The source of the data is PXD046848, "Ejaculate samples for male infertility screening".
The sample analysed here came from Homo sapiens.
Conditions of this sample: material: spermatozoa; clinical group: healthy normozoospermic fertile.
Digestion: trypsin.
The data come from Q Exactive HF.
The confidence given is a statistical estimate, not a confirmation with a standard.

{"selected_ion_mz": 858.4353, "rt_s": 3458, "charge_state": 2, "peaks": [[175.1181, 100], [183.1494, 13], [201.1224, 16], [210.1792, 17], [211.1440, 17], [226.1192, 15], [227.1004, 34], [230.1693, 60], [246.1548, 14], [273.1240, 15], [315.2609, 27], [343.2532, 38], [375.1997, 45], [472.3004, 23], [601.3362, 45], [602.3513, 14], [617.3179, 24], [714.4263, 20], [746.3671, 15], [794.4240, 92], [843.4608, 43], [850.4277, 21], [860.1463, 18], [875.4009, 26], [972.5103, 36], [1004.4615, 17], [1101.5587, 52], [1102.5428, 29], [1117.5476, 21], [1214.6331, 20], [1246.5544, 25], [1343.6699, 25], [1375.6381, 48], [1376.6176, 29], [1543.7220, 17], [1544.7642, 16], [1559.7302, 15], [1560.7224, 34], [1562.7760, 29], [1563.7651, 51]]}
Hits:
- ARIEELEEEIEAER - 0.45
- ARIEELEEELEAER - 0.45
These differ only by I and L, which have the same mass.
Neutral mass: 1714.856 Da
Annotated peaks (top candidate):
| m/z | ion |
|---|---|
| 175.1181 | y1 |
| 375.1997 | y3 |
| 617.3179 | y5 |
| 746.3671 | y6 |
| 875.4009 | y7 |
| 1004.4615 | y8 |
| 1117.5476 | y9 |
| 1375.6381 | y11 |